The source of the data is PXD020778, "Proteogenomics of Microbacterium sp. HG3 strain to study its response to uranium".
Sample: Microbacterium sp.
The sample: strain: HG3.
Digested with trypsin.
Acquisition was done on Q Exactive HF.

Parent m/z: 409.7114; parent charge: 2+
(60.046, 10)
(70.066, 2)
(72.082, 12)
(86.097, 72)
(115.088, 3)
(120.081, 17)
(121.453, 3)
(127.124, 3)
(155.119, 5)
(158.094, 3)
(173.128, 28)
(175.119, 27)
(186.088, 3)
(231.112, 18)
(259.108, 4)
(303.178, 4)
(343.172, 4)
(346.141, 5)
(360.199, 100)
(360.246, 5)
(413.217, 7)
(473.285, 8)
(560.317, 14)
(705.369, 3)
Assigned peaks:
175.119: y1 +R
303.178: y2 +Q
360.199: y3 +G
473.285: y4 +I
560.317: y5 +S
259.108: b2 +[Gln->pyro-Glu]-QF
346.141: b3 +S
158.094: y1-NH3
343.172: y3-NH3
231.112: a2
186.088: internal-GQ
60.046: imm S
86.097: imm L/I
120.081: imm F
Putative IDs:
1. [Gln->pyro-Glu]-QFSIGQR	very high, 99%
Mass error: -0.0 ppm | Matched intensity: 80% | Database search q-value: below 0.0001